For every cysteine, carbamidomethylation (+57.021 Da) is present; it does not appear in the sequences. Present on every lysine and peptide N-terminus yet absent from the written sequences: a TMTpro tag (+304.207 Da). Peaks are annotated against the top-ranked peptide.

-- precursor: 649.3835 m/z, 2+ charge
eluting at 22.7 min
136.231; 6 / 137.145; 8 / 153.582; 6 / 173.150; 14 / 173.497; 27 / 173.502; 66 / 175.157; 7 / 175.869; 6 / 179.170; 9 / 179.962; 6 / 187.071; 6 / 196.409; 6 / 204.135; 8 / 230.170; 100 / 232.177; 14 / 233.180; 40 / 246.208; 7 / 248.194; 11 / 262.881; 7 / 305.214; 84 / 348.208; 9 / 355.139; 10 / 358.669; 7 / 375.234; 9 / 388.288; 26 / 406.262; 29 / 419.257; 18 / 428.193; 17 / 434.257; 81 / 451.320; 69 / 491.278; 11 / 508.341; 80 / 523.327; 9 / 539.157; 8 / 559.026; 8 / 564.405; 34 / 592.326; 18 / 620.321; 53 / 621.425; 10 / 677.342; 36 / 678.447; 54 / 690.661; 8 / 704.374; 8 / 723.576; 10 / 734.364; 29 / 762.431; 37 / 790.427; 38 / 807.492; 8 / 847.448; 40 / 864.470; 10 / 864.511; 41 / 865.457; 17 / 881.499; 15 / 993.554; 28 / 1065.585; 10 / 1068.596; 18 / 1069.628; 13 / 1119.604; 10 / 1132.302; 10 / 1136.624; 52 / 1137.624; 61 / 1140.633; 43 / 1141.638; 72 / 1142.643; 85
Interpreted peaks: {"451.320": "y1", "508.341": "y2", "621.425": "y3", "678.447": "y4", "807.492": "y5", "864.511": "y6", "434.257": "b1", "491.278": "b2", "620.321": "b3", "677.342": "b4", "790.427": "b5", "847.448": "b6", "406.262": "a1", "592.326": "a3", "762.431": "a5", "305.214": "tag ion"}
Top hit: EGEGLGK
How sure: 0.99
Other possibilities: none found
Modifications: only the fixed ones
Molecular formula: C44[13C]14H98N10[15N]4O18
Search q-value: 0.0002
Observed mass: 1296.752 Da
Order not fixed by the main ion series: none

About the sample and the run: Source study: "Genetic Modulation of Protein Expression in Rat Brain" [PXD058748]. Origin (species): Rattus norvegicus. Sample details: material: whole brain. enzyme=trypsin. Run on Orbitrap Fusion, fragmented with HCD.